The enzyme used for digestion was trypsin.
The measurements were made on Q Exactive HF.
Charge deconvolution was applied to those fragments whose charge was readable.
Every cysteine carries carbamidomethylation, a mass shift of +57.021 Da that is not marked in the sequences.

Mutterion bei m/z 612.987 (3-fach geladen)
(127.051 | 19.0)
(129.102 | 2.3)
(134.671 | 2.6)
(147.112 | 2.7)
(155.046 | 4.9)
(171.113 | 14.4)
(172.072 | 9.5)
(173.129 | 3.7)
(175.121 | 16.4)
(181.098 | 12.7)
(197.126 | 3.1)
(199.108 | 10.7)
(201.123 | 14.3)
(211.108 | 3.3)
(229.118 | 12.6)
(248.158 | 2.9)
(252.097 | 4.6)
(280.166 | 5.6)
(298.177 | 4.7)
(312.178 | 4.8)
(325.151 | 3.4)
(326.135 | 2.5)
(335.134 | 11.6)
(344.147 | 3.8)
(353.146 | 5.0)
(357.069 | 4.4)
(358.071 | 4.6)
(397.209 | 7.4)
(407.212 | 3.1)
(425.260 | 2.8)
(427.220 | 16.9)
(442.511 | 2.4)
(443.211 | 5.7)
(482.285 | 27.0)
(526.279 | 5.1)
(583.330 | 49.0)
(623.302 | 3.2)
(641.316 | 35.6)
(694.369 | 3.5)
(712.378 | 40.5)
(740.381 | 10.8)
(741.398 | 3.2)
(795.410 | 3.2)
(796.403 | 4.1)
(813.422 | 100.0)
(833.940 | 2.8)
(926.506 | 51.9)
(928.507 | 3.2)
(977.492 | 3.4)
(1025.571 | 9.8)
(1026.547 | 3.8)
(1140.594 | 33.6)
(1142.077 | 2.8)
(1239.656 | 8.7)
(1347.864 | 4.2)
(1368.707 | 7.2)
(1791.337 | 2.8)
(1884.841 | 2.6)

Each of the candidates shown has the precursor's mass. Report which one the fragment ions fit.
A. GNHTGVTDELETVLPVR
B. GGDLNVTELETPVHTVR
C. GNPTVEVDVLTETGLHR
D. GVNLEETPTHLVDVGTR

It is C, GNPTVEVDVLTETGLHR. Matched b and y ion counts: 2 for A, 1 for B, 14 for C and 1 for D.

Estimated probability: 0.99
Marked peaks: b2-NH3 (155.046) | int GL (171.113) | b2 (172.072) | int TV-CO (173.129) | y1 (175.121) | int PT-H2O (181.098) | int PT (199.108) | int TV (201.123) | int VE-H2O (211.108) | int VE (229.118) | b3-NH3 (252.097) | int PTV-H2O (280.166) | int PTV (298.177) | y2 (312.178) | int EVD-H2O (326.135) | int EVD (344.147) | b4-NH3 (353.146) | y7^2 (407.212) | y3 (425.260) | int PTVE (427.220) | int VEVD (443.211) | y4 (482.285) | y5 (583.330) | int PTVEVD (641.316) | y6-H2O (694.369) | y6 (712.378) | y7-H2O (795.410) | y7-NH3 (796.403) | y7 (813.422) | y8 (926.506) | y9 (1025.571) | y10 (1140.594) | y11 (1239.656) | y12 (1368.707)